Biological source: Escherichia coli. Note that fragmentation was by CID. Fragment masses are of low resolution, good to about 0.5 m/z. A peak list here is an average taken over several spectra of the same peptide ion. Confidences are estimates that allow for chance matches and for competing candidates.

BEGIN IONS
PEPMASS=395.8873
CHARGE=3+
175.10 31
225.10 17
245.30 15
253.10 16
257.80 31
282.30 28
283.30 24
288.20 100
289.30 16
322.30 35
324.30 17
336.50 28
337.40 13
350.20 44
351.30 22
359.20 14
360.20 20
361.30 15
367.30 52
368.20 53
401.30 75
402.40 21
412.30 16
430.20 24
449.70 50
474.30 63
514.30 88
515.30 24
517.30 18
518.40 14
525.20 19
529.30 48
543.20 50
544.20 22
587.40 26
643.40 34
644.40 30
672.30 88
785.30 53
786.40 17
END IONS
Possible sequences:
#1 GADEGIELLIR | 99%
PTMs: none
Protein match: Histidinol-phosphate aminotransferase (hisC, P06986)
Position in protein: 83-93
Organism: Escherichia coli
Order not fixed by the main ion series: G1-A2, D3-G5
Identified fragments: 175.10 y1 | 257.80 y4^2 | 288.20 y2 | 322.30 y5^2 | 336.50 b7^2 | 401.30 y3 | 402.40 y3 13C | 430.20 b5 | 449.70 b9^2 | 514.30 y4 | 515.30 y4 13C | 525.20 b6-18 | 529.30 y9^2 | 543.20 b6 | 544.20 b6 13C | 643.40 y5 | 672.30 b7 | 785.30 b8 | 786.40 b8 13C